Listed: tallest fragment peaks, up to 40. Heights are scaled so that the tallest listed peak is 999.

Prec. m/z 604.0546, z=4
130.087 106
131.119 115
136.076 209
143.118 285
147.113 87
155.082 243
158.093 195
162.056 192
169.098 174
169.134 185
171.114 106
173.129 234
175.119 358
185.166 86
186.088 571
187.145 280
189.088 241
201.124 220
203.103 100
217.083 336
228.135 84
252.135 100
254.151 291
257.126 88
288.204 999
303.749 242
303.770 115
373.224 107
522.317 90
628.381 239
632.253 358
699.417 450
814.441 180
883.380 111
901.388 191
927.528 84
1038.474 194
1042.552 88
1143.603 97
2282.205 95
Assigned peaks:
175.119	y1+ +R
288.204	y2+ +L
628.381	y5+ +PKD
699.417	y6+ +A
814.441	y7+ +D
927.528	y8+ +L
1042.552	y9+ +D
1143.603	y10+ +T
632.253	b6+
901.388	b9+ +PAT
158.093	y1-NH3+
883.380	b9-H2O+
257.126	int NAA
Ranking:
#1 GDKESDPATINAATDLDAPKDLR: strong, 90%
Elemental formula: C100H165N29O40 | Calculated monoisotopic mass: 2412.1769 Da | Precursor mass error: +5.1 ppm | Intensity explained: 40% | Backbone bonds with an ion: 10 of 22 | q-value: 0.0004 | Protein: Tenascin (TNC, A0A3Q2HD92) | Taxon: Equus caballus | Precursor neutral mass: 2412.189 Da | Order not fixed by the main ion series: G1-D6, P7-T9, I10-A13, P19-D21

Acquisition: The specimen is from Equus caballus. Experimental condition: material: dental pulp of cheek tooth; extract: guanidine hydrochloride extract. Proteolysis was carried out with trypsin. Data were collected on Q Exactive HF.